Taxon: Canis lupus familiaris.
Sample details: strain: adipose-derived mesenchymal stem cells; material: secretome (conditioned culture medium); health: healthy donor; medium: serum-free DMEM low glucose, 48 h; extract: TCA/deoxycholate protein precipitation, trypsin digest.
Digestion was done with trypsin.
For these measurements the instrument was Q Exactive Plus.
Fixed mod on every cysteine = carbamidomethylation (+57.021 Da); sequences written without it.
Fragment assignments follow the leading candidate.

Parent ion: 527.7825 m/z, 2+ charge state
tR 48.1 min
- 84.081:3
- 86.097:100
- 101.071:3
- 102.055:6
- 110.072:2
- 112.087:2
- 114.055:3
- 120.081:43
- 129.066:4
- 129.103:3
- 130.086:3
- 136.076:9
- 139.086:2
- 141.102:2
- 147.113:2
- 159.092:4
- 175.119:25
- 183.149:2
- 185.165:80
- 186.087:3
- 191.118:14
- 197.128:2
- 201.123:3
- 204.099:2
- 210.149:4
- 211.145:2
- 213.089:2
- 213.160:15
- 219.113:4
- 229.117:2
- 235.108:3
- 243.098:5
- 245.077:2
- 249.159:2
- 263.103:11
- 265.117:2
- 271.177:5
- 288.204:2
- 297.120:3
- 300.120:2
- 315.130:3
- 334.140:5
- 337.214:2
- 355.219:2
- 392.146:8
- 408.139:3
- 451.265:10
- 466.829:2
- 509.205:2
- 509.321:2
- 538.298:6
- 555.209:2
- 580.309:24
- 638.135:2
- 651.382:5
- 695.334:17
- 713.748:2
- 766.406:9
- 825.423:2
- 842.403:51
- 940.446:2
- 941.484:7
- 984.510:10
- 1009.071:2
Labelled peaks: 86.097: imm. L/I; 102.055: imm. E; 112.087: imm. R-NH3; 120.081: imm. F; 136.076: imm. Y; 175.119: y1; 185.165: a2; 213.160: b2; 235.108: internal FD-CO; 245.077: internal DE; 263.103: internal FD; 271.177: y2-NH3; 288.204: y2; 392.146: internal FDE; 408.139: internal DEY; 451.265: y3; 555.209: internal FDEY; 580.309: y4; 695.334: y5; 842.403: y6
Best match: LVFDEYLR
Posterior probability: 99%
Modifications: none | Mass error: +0.9 ppm | Bonds covered: 6 of 7 | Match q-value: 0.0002 | Residues the ladder does not order: L1-V2